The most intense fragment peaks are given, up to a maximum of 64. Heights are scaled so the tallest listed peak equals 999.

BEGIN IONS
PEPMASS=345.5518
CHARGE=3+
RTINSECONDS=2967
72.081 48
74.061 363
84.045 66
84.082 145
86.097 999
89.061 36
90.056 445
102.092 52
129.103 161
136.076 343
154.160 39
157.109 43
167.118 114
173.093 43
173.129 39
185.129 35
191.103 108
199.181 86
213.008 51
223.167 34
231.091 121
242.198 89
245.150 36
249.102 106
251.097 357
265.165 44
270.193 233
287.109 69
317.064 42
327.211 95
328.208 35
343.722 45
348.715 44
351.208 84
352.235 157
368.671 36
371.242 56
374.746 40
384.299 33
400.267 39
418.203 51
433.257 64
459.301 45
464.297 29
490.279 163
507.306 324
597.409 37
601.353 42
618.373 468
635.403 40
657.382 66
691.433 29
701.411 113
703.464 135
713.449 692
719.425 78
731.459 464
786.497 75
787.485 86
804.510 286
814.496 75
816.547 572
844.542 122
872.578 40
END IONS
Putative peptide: RLYGKIITA
Est. probability: 0.99
Modifications: none
Molecular formula: C48H83N13O12
Calculated monoisotopic mass: 1033.6284 Da
Error: +5.0 ppm
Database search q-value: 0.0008
Protein: KIF-binding protein (KIFBP, Q96EK5)
Protein's organism: Homo sapiens
Neutral mass: 1033.634 Da
Order taken from the database: R1-L2
Assignments: y1 90.056, y2 191.103, b2 270.193, b3 433.257, b4 490.279, b5 618.373, b6 731.459, b7 844.542, y2-18 173.093, b5-17 601.353, b6-18 713.449, b8-18(2+) 464.297, a2 242.198, a6 703.464, a7 816.547, imm T 74.061, imm K-17 84.082, imm L/I 86.097, imm Y 136.076

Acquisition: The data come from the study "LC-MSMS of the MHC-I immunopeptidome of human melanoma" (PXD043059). The specimen is from Homo sapiens. The spectra come from peptides that were not subjected to protease digestion. Spectrometer: orbitrap.